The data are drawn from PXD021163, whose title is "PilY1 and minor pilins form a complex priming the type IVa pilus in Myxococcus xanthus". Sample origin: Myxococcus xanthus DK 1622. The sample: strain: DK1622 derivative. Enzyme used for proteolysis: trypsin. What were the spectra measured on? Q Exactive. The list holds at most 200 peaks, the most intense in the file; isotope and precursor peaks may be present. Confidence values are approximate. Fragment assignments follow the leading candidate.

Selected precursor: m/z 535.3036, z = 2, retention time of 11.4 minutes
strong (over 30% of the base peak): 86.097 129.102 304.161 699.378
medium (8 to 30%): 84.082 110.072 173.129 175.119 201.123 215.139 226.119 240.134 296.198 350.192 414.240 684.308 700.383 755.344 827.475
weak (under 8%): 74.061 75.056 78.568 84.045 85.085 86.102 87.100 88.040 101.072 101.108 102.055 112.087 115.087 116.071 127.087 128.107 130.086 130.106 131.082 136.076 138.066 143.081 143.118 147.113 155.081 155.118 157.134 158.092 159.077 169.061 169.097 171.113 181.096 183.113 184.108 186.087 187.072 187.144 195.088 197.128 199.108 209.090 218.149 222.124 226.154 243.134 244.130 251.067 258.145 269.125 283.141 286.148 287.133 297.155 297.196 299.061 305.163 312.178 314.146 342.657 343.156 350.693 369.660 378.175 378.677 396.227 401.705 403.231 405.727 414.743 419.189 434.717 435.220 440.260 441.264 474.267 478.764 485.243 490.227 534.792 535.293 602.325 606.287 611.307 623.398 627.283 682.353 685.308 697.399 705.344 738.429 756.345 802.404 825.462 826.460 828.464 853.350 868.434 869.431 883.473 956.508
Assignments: 175.12: y1; 304.16: y2; 403.23: y3; 474.27: y4; 602.33: y5; 699.38: y6; 350.19: y6^2+; 827.48: y7; 414.24: y7^2+; 956.51: y8; 478.76: y8^2+; 243.13: b2; 158.09: y1-NH3; 286.15: y2-H2O; 287.13: y2-NH3; 682.35: y6-NH3; 405.73: y7-NH3^2+; 215.14: a2; 143.12: internal AV-CO; 171.11: internal AV; 226.12: internal PQ; 226.15: internal KP; 240.13: internal EK-H2O; 258.15: internal EK; 297.16: internal PQA; 396.23: internal PQAV; 84.05: imm(E-H2O); 84.08: imm(K-NH3); 86.10: imm(L/I); 101.07: imm(Q); 101.11: imm(K); 102.06: imm(E); 112.09: imm(R-NH3); 85.09: imm(K-NH3) isotope; 87.10: imm(L/I) isotope; 305.16: y2 isotope; 350.69: y6^2+ isotope; 414.74: y7^2+ isotope; 700.38: y6 isotope
Candidates, best first:
  IEKPQAVER: confident
Theoretical neutral mass: 1068.5928 Da | Precursor mass error: -0.1 ppm | Matched intensity: 51% | Backbone bonds with an ion: 8 of 8 | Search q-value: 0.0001 | Neutral mass: 1068.593 Da | Order not shown by the fragments: none
Probably mixed in: VTLAGHADER (2+), giving 201.12: b2; 419.19: y3; 490.23: y4; 627.28: y5; 684.31: y6; 755.34: y7